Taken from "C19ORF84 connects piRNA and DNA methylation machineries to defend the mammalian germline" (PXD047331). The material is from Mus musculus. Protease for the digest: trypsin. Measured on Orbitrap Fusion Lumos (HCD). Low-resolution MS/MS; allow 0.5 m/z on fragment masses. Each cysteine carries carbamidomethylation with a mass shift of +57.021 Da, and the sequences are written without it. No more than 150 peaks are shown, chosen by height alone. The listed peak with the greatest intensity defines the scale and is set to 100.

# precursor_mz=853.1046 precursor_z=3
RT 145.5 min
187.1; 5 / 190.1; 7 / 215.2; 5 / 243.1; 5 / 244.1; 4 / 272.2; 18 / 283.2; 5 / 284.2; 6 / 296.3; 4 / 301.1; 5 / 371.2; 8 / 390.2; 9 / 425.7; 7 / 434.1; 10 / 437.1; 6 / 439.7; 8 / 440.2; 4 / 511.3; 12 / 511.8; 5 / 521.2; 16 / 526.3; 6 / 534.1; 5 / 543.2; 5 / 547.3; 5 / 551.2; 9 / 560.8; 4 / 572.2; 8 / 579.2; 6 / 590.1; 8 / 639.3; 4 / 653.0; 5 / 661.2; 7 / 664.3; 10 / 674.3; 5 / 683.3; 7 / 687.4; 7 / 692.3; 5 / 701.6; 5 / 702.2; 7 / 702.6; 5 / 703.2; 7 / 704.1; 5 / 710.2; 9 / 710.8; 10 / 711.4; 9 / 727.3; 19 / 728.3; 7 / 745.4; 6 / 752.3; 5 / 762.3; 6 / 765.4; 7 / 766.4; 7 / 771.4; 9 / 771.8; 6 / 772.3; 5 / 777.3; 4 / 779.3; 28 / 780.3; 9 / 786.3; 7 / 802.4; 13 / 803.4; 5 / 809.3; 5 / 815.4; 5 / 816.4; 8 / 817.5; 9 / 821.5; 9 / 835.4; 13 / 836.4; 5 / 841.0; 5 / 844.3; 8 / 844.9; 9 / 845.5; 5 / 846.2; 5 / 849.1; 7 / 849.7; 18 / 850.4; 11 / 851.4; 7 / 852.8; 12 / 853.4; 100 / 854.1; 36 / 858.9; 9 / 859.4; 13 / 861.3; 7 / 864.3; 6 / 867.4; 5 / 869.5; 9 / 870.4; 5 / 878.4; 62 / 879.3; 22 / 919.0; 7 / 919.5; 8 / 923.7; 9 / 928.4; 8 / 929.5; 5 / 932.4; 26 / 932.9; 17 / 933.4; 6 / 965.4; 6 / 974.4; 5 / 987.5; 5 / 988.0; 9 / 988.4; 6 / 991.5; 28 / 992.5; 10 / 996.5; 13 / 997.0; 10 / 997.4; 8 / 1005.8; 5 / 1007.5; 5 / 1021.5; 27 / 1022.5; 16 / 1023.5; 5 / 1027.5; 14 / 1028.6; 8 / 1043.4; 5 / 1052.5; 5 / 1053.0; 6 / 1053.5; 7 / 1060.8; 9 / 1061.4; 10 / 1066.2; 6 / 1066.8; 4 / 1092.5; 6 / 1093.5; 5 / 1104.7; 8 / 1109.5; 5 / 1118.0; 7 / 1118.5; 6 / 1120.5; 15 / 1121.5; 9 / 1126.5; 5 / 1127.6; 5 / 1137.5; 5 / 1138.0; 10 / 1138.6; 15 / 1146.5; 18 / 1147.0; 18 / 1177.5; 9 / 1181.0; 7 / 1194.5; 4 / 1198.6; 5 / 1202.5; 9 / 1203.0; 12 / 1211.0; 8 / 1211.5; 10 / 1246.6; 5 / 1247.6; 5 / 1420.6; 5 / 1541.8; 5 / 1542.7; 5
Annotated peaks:
y2 +PR: 272.2
y9: 867.4
y11 +PG: 1021.5
y12 +A: 1092.5
y15++ +PIA: 687.4
y17 +PA: 1541.8
y17++: 771.4
y20++ +PVV: 919.0
b1 +[Acetyl]-M[Oxidation]: 190.1
b3 +ED: 434.1
b4 +S: 521.2
b16++: 817.5
b2-H2O: 301.1
y11 13C: 1022.5
y12 13C: 1093.5
y17 13C: 1542.7
Ranked matches: {"[Acetyl]-M[Oxidation]EDSSLPVVPAPIAAPGPAPSATAPR": 0.90}
Formula: C112H181N29O37S
Calculated mass: 2556.2894 Da
Share of listed intensity explained: 11%
Residues whose order the peaks leave open: E2-D3, S5-L6, P7-V9, P10-A11, P12-A14, P18-A24, P25-R26